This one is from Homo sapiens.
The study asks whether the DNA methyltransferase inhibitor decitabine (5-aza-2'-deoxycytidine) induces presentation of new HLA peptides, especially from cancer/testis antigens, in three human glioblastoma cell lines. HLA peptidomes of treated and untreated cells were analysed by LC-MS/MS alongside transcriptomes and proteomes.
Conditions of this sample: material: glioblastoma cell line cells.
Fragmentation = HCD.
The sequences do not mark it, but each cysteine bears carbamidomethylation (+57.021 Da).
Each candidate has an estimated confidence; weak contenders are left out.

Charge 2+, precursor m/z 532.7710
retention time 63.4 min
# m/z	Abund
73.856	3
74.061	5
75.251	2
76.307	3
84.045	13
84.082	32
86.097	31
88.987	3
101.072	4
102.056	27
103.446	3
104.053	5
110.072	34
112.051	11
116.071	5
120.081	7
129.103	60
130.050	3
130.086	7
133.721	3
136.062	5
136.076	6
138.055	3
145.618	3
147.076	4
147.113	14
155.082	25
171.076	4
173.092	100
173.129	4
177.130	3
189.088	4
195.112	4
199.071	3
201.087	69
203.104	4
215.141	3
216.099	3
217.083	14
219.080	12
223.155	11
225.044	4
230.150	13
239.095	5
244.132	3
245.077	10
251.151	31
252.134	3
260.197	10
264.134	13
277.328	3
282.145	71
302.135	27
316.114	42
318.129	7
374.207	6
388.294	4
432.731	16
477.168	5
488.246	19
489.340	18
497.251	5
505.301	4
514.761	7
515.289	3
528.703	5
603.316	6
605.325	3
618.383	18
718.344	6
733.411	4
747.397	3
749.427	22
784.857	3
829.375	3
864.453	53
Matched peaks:
- 74.06: immonium T
- 84.05: immonium E-H2O
- 84.08: immonium K-NH3
- 86.10: immonium L/I
- 102.06: immonium E
- 104.05: immonium M
- 129.10: y(1)-H2O
- 130.09: y(1)-NH3
- 147.11: y(1)
- 173.09: a(2)
- 201.09: b(2)
- 217.08: internal-ED-CO
- 230.15: internal-TK
- 245.08: internal-ED
- 260.20: y(2)
- 316.11: b(3)
- 388.29: y(3)
- 432.73: y(7)++
- 477.17: internal-DMET
- 488.25: y(8)-H2O++
- 489.34: y(4)
- 497.25: y(8)++
- 618.38: y(5)
- 749.43: y(6)
- 864.45: y(7)
Interpretation: AEDMETKIK
Estimated confidence: 99%
Calculated monoisotopic mass: 1063.5220 Da; Error: +5.1 ppm; Protein: Cytochrome c oxidase subunit 6B1 (COX6B1, P14854); Protein's organism: Homo sapiens; Observed mass: 1063.527 Da; Order taken from the database: none